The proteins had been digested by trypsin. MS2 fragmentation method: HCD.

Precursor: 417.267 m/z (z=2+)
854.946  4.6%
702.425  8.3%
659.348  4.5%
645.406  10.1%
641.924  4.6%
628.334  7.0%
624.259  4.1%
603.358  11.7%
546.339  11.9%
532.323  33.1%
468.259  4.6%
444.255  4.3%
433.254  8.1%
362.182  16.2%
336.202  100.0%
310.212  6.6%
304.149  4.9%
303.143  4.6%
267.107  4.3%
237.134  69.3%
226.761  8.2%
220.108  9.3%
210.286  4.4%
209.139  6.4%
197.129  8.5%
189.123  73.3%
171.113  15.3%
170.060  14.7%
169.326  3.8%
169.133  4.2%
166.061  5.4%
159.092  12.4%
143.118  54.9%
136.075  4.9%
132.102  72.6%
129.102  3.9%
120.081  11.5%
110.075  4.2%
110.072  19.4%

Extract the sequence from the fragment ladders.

Neutral mass 832.519 Da (precursor m/z 417.267, 2+).

Stepping through the b ions from the N-terminus, beginning from a proton (1.007):
b2 237.134: +236.127 = possibly H + V
b3 336.202: +99.068 = V
b4 433.254: +97.052 = P
b5 532.323: +99.069 = V
b6 645.406: +113.083 = L/I
b7 702.425: +57.019 = G
MH+ minus water minus the last b ion: 113.09 = L/I

Result: [gap 236.127]VPVLGL, incomplete where a mass is shown. L = Leu or Ile.

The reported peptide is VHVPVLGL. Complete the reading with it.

The gap of 236.127 is VH, calculated 236.127.
Calculated mass 832.517 Da; observed 832.519 Da.

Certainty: confident
Interpreted peaks: Imm-H 110.072; y1 132.102; internal VP-28 169.133; y2-18 171.113; y2 189.123; internal VP 197.129; a2 209.139; b2 237.134; internal PVL 310.212; b3 336.202; b4 433.254; b5 532.323; b6 645.406; b7 702.425